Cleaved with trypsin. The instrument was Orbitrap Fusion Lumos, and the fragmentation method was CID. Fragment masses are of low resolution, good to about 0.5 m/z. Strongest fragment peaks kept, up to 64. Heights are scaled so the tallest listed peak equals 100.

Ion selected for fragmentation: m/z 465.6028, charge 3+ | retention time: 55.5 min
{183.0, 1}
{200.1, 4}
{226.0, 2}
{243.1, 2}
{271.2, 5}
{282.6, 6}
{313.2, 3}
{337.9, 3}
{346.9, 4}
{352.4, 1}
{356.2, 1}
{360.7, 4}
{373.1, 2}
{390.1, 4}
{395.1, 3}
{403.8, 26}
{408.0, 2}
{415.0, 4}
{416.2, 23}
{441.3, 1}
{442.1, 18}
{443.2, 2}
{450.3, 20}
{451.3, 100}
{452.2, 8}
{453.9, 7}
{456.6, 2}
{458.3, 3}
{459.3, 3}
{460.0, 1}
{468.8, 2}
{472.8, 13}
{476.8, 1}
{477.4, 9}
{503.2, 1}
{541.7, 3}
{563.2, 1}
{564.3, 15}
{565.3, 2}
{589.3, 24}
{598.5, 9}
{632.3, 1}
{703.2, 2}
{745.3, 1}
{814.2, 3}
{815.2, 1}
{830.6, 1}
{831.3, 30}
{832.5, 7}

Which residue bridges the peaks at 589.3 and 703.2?
A residue mass of 114.0, that of asparagine (N), matches the observed gap of 113.9.

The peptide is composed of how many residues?
9 amino acid residues.

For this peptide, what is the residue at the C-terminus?
K = lysine.

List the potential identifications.
- AQLEFNQIK[TMTpro]	0.99

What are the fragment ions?
b2 (200.1), b3 (313.2), y3^2+ (346.9), y4^2+ (403.8), b7^2+ (416.2), b4 (442.1), b4 isotope (443.2), y1 (451.3), y1 isotope (452.2), b8^2+ (472.8), y5^2+ (477.4), y6^2+ (541.7), y2 (564.3), y2 isotope (565.3), b5 (589.3), y7^2+ (598.5), b6 (703.2), b7 (831.3), b7 isotope (832.5)